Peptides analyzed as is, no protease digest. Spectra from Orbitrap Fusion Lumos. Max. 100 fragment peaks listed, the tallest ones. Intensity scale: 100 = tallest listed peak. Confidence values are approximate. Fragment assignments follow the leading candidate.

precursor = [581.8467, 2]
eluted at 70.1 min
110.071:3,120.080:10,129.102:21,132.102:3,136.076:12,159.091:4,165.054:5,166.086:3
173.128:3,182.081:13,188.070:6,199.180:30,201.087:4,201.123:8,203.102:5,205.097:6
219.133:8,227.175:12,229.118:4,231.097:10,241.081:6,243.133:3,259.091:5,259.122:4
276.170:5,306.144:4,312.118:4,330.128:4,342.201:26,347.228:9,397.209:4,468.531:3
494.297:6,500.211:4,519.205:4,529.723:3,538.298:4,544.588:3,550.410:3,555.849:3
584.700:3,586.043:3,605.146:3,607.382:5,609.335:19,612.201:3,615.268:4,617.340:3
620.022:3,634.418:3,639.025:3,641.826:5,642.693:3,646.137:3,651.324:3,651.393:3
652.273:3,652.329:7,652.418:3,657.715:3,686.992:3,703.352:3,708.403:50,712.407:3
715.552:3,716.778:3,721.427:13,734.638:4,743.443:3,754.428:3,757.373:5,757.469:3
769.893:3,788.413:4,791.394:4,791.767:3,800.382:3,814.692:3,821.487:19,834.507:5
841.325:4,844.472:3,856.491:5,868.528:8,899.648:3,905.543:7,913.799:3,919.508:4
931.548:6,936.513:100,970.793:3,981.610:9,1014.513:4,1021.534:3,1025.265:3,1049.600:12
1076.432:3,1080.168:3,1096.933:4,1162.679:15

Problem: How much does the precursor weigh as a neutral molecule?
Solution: A neutral mass of 1161.679 Da follows from (m/z − 1.00728) × 2.

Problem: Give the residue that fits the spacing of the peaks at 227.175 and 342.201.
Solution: For a gap of 115.026, the match is aspartate (D), with residue mass 115.027.

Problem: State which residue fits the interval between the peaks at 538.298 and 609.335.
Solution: A gap of 71.037 fits alanine (A), residue mass 71.037.

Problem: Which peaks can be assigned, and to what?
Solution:
| m/z | ion |
|---|---|
| 182.081 | y1 |
| 538.298 | y4 |
| 609.335 | y5 |
| 708.403 | y6 |
| 821.487 | y7 |
| 936.513 | y8 |
| 1049.600 | y9 |
| 227.175 | b2 |
| 342.201 | b3 |
| 868.528 | b8 |
| 981.610 | b9 |
| 607.382 | b6-H2O |
| 199.180 | a2 |
| 1162.679 | p |
| 173.128 | int SL-CO |
| 201.123 | int SL |
| 229.118 | int LD |
| 136.076 | Y immonium |

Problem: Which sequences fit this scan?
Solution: LLDIVARSLY (confidence 99%)

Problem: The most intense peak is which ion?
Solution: At m/z 936.513: y8, corresponding to the last 8 residues (DIVARSLY), charge 1+.